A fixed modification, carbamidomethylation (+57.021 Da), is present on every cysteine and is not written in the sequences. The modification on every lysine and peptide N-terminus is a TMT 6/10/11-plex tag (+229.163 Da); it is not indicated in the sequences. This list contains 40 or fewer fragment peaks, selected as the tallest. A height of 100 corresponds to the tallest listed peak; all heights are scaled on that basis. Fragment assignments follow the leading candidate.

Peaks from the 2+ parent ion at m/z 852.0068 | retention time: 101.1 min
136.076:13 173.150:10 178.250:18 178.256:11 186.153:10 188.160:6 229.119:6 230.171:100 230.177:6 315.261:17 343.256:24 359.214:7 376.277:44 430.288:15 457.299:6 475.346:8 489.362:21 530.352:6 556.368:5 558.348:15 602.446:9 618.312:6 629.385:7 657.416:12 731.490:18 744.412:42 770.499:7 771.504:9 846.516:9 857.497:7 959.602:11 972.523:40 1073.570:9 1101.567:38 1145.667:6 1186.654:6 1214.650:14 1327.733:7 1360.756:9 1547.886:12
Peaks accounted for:
m/z 376.277: y1 +K
m/z 489.362: y2 +I
m/z 602.446: y3 +I
m/z 731.490: y4 +E
m/z 846.516: y5 +D
m/z 959.602: y6 +I
m/z 1145.667: y8 +AD
m/z 1360.756: y10 +SQ
m/z 343.256: b1 +L
m/z 430.288: b2 +S
m/z 558.348: b3 +Q
m/z 629.385: b4 +A
m/z 744.412: b5 +D
m/z 857.497: b6 +I
m/z 972.523: b7 +D
m/z 1101.567: b8 +E
m/z 1214.650: b9 +I
m/z 1327.733: b10 +I
m/z 315.261: a1
m/z 530.352: a3
m/z 1073.570: a8
m/z 1186.654: a9
m/z 229.119: DI internal
m/z 230.171: whole tag
Assignment: LSQADIDEIIK, 0.99
PTMs: only the fixed ones
Molecular formula: C70[13C]8H133N15[15N]2O24
Calculated monoisotopic mass: 1701.9918 Da
Precursor error: +4.2 ppm
Explained intensity: 77%
Bonds covered: 10 of 10
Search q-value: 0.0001

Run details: The sample was sourced from Desulfitobacterium hafniense DCB-2. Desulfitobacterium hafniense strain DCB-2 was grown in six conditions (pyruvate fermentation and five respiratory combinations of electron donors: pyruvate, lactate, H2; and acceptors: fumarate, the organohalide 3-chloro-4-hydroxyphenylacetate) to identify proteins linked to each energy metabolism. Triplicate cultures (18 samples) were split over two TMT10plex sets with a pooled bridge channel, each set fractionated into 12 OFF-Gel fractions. Conditions of this sample: strain: DCB-2; material: cells; extract: OFF-Gel peptide fraction; fraction: 01. Protein digestion was performed with trypsin. How were the spectra acquired? On Orbitrap Fusion Lumos, using HCD.